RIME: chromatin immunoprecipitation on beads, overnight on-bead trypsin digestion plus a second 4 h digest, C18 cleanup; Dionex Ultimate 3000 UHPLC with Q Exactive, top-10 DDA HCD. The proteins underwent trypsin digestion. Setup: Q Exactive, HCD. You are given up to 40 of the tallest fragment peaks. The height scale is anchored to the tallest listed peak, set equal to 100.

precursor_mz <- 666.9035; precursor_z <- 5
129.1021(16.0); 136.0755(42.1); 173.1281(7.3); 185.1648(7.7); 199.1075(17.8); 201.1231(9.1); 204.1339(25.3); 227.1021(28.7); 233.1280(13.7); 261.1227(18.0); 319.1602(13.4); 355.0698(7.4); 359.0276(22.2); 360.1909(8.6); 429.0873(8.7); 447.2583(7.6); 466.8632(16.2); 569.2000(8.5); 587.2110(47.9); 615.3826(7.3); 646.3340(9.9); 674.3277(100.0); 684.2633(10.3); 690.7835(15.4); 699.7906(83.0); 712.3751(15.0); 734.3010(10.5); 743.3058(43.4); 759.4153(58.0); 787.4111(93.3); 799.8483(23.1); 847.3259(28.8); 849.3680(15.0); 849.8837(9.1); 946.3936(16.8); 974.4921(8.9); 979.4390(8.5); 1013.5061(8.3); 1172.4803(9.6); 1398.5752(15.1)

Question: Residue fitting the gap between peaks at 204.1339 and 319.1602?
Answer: They sit 115.0263 apart, and that matches aspartate (D) (residue mass 115.0269).

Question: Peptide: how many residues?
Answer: 29 amino acid residues.

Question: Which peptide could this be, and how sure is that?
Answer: RMLESGLPEMNDPYVLSPEDDDDHQKDGK - 0.99

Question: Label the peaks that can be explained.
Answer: 129.1021 = y1-H2O | 136.0755 = imm(Y) | 173.1281 = internal LS-CO | 199.1075 = internal PE-CO | 201.1231 = internal LS | 204.1339 = y2 | 227.1021 = internal PE | 233.1280 = internal PY-CO | 261.1227 = internal PY | 319.1602 = y3 | 360.1909 = internal PYV | 447.2583 = y4 | 466.8632 = y12^3 | 587.2110 = internal PEMND | 646.3340 = a6 | 674.3277 = b6 | 684.2633 = internal PEMNDP | 690.7835 = y12-H2O^2 | 699.7906 = y12^2 | 712.3751 = y6 | 734.3010 = y13-H2O^2 | 743.3058 = y13^2 | 759.4153 = a7 | 787.4111 = b7 | 799.8483 = y14^2 | 979.4390 = y17^2 | 1013.5061 = b9 | 1172.4803 = y10 | 1398.5752 = y12